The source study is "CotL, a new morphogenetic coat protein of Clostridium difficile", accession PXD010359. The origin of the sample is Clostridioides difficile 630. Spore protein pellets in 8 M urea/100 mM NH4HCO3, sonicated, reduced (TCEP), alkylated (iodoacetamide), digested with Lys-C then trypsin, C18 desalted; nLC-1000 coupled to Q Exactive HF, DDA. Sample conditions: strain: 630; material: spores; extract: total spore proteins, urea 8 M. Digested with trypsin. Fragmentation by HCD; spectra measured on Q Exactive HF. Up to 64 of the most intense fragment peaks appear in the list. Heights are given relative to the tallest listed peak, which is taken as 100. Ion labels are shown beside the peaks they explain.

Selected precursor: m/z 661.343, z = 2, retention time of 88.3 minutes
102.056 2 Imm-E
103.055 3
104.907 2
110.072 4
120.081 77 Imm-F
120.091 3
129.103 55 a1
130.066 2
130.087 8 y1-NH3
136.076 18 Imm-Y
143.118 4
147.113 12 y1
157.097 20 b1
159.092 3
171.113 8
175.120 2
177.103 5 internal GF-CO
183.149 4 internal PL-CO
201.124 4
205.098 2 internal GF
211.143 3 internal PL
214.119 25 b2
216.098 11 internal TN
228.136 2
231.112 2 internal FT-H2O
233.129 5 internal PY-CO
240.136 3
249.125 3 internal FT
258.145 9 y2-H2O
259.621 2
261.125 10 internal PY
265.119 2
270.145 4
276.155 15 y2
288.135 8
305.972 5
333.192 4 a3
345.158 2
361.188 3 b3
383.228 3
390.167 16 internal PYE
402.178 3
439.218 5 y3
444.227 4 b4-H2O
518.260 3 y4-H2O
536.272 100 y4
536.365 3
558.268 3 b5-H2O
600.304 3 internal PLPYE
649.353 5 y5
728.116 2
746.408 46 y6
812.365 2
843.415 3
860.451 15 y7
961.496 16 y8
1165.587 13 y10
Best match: (carb)-LGFTNPLPYEK
Est. probability: 0.90
PTMs: carbamylation on the N-terminus | Theoretical neutral mass: 1320.6714 Da | Bonds covered: 10 of 10 | Protein's organism: Clostridioides difficile